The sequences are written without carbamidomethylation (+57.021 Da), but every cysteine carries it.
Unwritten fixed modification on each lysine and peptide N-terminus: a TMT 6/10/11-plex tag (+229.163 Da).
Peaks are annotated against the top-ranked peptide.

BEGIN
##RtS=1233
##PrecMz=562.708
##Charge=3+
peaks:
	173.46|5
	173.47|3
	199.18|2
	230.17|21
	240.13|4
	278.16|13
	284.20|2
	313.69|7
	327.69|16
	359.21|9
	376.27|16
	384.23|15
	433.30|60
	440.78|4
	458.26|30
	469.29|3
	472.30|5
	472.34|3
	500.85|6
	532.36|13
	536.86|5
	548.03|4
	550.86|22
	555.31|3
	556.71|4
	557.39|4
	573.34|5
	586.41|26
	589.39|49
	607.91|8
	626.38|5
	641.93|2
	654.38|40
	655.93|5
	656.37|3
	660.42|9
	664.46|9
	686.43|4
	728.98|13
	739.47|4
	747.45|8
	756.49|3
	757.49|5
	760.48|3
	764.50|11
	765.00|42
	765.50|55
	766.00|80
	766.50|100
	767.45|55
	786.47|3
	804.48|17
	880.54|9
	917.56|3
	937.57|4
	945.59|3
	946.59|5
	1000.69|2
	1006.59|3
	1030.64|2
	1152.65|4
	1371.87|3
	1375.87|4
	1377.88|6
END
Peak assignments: 376.27 -> y1 +K, 586.41 -> y3 +PI, 472.34 -> y4^2+ +K, 1000.69 -> y5 +G, 500.85 -> y5^2+, 557.39 -> y6^2+ +L, 607.91 -> y7^2+ +T, 664.46 -> y8^2+ +L, 359.21 -> b1 +E, 472.30 -> b2 +L, 573.34 -> b3 +T, 686.43 -> b4 +L, 550.86 -> b6^2+ +GK, 655.93 -> b8^2+ +PI, 556.71 -> prec-H2O^3+, 230.17 -> cleaved tag
Assignment: ELTLGKPIK - fairly high, 90%
Matched intensity: 17%; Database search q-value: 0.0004
Another precursor seems to contribute: NNPVLIGSAGVGK, charge 3, m/z 562.01; its peaks: 433.30 -> y2, 458.26 -> b2, 532.36 -> y3, 555.31 -> b3, 589.39 -> y4, 654.38 -> b4, 660.42 -> y5, 747.45 -> y6, 767.45 -> b5, 804.48 -> y7, 880.54 -> b6, 917.56 -> y8, 937.57 -> b7, 1030.64 -> y9, 1152.65 -> b10

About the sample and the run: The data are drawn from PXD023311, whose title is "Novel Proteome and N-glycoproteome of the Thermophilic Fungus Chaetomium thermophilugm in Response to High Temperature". Biological source: Thermochaetoides thermophila. Digestion enzyme: trypsin. Data were collected with HCD fragmentation on Q Exactive Plus.